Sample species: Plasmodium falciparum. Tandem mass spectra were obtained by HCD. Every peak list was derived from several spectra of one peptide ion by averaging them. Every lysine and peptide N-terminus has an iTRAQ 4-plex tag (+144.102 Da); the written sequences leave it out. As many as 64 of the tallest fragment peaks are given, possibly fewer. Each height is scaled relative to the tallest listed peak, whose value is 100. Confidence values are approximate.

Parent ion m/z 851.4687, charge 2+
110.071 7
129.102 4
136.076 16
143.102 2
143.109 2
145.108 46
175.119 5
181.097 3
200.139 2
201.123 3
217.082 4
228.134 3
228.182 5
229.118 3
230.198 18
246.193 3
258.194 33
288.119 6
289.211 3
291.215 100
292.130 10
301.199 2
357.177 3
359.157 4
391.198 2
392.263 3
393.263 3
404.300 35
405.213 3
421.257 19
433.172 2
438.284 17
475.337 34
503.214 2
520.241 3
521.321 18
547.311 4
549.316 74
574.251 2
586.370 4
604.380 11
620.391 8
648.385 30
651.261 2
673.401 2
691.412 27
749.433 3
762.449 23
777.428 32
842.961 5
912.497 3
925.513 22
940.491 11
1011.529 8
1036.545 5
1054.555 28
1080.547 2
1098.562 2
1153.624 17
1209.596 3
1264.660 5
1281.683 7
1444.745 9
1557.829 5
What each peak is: 291.215 y1 +K, 404.300 y2 +I, 475.337 y3 +A, 604.380 y4 +E, 691.412 y5 +S, 762.449 y6 +A, 925.513 y7 +Y, 1054.555 y8 +E, 1153.624 y9 +V, 1281.683 y10 +Q, 1444.745 y11 +Y, 258.194 b1 +L, 421.257 b2 +Y, 549.316 b3 +Q, 648.385 b4 +V, 777.428 b5 +E, 940.491 b6 +Y, 1011.529 b7 +A, 1098.562 b8 +S, 586.370 y4-H2O, 673.401 y5-H2O, 1036.545 y8-H2O, 1264.660 y10-NH3, 1080.547 b8-H2O, 1209.596 b9-H2O, 230.198 a1, 393.263 a2, 521.321 a3, 620.391 a4, 749.433 a5, 912.497 a6, 842.961 p-NH3++, 200.139 int. QV-CO, 201.123 int. VE-CO, 217.082 int. SE, 228.134 int. QV, 229.118 int. VE, 288.119 int. ASE, 292.130 int. YQ, 357.177 int. QVE, 359.157 int. ASEA, 391.198 int. YQV, 520.241 int. YQVE, 136.076 Y immonium, 145.108 cleaved tag
Leading candidate: LYQVEYASEAIK
How sure: 0.99
Modifications: only the fixed ones | Chemical formula: C73[13C]6H124N16[15N]2O23